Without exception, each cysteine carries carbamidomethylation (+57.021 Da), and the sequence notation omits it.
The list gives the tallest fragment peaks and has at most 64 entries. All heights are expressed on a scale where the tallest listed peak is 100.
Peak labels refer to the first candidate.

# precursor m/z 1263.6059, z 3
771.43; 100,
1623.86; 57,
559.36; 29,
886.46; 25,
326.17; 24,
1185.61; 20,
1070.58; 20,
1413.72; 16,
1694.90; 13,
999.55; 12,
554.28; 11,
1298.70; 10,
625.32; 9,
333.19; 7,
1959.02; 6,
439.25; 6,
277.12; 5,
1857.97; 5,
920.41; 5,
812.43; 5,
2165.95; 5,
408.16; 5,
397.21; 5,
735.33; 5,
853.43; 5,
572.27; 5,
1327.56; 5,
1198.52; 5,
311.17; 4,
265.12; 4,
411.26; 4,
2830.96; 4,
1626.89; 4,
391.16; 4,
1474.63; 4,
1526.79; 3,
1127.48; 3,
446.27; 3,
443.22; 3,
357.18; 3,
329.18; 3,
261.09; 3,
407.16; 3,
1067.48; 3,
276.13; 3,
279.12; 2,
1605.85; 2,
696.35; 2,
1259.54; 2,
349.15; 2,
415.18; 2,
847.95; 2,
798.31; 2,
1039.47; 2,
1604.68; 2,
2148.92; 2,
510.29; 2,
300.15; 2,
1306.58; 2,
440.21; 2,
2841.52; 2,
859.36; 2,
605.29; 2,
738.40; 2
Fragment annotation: 333.19 [y3], 446.27 [y4], 559.36 [y5], 771.43 [y7], 886.46 [y8], 999.55 [y9], 1070.58 [y10], 1185.61 [y11], 1298.70 [y12], 1413.72 [y13], 1623.86 [y15], 812.43 [y15 2+], 1694.90 [y16], 847.95 [y16 2+], 1857.97 [y17], 1959.02 [y18], 329.18 [b3], 443.22 [b4], 572.27 [b5], 735.33 [b6], 920.41 [b8], 1067.48 [b9], 1198.52 [b10], 1327.56 [b11], 1474.63 [b12], 859.36 [b14 2+], 2165.95 [b18], 1605.85 [y15-H2O], 311.17 [b3-H2O], 2148.92 [b18-NH3], 261.09 [internal ME], 265.12 [internal TY], 276.13 [internal QF], 277.12 [internal EF], 279.12 [internal FM], 300.15 [internal LDA], 326.17 [internal PID], 349.15 [internal YGQ], 357.18 [internal ENI], 391.16 [internal FEN], 397.21 [internal APID], 407.16 [internal NEY], 408.16 [internal FME], 415.18 [internal DLDA], 439.25 [internal PIDL], 554.28 [internal PIDLD], 625.32 [internal PIDLDA]
Peptide: AEKNEYGQFMEFENITYAPIDLDAIDPDLLSAR
Match confidence: 99%
Runners-up: -
Mods: none
Elemental formula: C169H254N40O57S
Calculated mass: 3787.7927 Da
Error: +0.8 ppm
Explained intensity: 91%
Bond coverage: 24 of 32
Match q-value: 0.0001
Protein: Aminopeptidase (RIL182_03091, C7GEY3)
Species: Roseburia intestinalis
Neutral mass: 3787.796 Da

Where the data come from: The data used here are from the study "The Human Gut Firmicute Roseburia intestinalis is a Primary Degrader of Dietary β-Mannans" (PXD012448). Species of origin: Roseburia intestinalis L1-82. Sample details: strain: L1-82; genome: PRJNA30005; medium: YCFA with 0.5% glucose; time: mid-exponential phase. Digestion of the proteins employed trypsin. Mass spectrometer: Q Exactive. Fragmentation method: HCD.